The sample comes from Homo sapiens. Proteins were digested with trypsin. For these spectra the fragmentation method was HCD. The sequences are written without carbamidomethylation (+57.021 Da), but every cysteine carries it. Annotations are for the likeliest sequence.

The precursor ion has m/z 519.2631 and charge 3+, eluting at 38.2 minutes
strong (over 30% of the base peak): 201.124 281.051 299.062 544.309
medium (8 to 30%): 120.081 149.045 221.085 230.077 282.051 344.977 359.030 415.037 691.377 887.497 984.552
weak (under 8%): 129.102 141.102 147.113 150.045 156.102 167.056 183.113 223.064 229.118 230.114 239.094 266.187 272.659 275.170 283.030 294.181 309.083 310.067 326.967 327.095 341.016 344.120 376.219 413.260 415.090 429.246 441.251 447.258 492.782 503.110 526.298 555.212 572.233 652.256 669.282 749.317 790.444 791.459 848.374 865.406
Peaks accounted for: 147.11 is y_1, 275.17 is y_2, 376.22 is y_3, 447.26 is y_4, 544.31 is y_5, 272.66 is y_5^2+, 691.38 is y_6, 790.44 is y_7, 887.50 is y_8, 984.55 is y_9, 492.78 is y_9^2+, 229.12 is b_2, 572.23 is b_5, 669.28 is b_6, 865.41 is b_8, 129.10 is y_1-18, 429.25 is y_4-18, 526.30 is y_5-18, 555.21 is b_5-17, 652.26 is b_6-17, 749.32 is b_7-17, 848.37 is b_8-17, 201.12 is a_2, 230.08 is internal ND, 230.11 is internal TQ, 294.18 is internal PPV, 344.12 is internal NDN, 441.25 is internal PPVF, 120.08 is immonium F
First choice: DINDNPPVFPATQK
Match probability: 0.99
Mods: none | Calculated monoisotopic mass: 1554.7678 Da | Precursor mass error: -0.2 ppm | Matched intensity: 49% | Cleavages seen: 10 of 13 | Neutral mass: 1554.767 Da